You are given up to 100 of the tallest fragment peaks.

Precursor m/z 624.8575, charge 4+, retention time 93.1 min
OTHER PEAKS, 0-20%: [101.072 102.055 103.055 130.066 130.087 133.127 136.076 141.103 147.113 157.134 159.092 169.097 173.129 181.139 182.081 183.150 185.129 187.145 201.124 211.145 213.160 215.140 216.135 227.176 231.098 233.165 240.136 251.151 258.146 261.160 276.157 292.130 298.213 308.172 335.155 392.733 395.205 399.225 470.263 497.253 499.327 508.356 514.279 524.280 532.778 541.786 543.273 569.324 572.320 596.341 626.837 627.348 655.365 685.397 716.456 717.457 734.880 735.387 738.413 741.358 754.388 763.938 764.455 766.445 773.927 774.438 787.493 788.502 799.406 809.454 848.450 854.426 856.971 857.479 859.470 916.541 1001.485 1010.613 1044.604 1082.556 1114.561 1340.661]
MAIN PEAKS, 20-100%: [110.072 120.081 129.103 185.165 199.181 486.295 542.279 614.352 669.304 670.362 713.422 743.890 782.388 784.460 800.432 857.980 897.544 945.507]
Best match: SKVLADVAIIFSGLHPTNFPIEK
Estimated confidence: 0.99
Mods: none
Elemental formula: C117H186N28O32
Share of listed intensity explained: 67%
From protein: RNA polymerase II subunit A C-terminal domain phosphatase (CTDP1, Q9Y5B0)
Residues: 631-653
Observed mass: 2495.401 Da
Residues whose order the peaks leave open: S1-K2, V3-A5, T17-F19, P20-I21
Fragment assignments:
- 102.055: immonium E
- 110.072: immonium H
- 120.081: immonium F
- 129.103: y1-H2O
- 130.087: y1-NH3
- 147.113: y1
- 157.134: internal-LA-CO
- 183.150: internal-PI-CO
- 185.129: internal-LA
- 185.165: internal-VL-CO
- 199.181: internal-II-CO
- 211.145: internal-PI
- 213.160: internal-VL
- 216.135: b2
- 227.176: internal-II
- 233.165: internal-IF-CO
- 251.151: internal-LH
- 258.146: y2-H2O
- 261.160: internal-IF
- 276.157: y2
- 292.130: internal-FSG
- 298.213: internal-AII
- 308.172: internal-GLH
- 392.733: b8 2+
- 395.205: internal-SGLH
- 399.225: y10 3+
- 486.295: y4
- 499.327: b5
- 532.778: y9-H2O 2+
- 541.786: y9 2+
- 596.341: b6-H2O
- 614.352: b6
- 626.837: y11 2+
- 670.362: y12 2+
- 713.422: b7
- 734.880: y13-H2O 2+
- 735.387: y13-H2O 2+ 13C
- 743.890: y13 2+
- 766.445: b8-H2O
- 784.460: b8
- 800.432: y14 2+
- 848.450: y7
- 856.971: y15 2+
- 857.479: y15 2+ 13C
- 897.544: b9
- 945.507: y8
- 1082.556: y9

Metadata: The analysed material came from Homo sapiens. Digestion of the proteins employed trypsin. Fragmentation was carried out by HCD.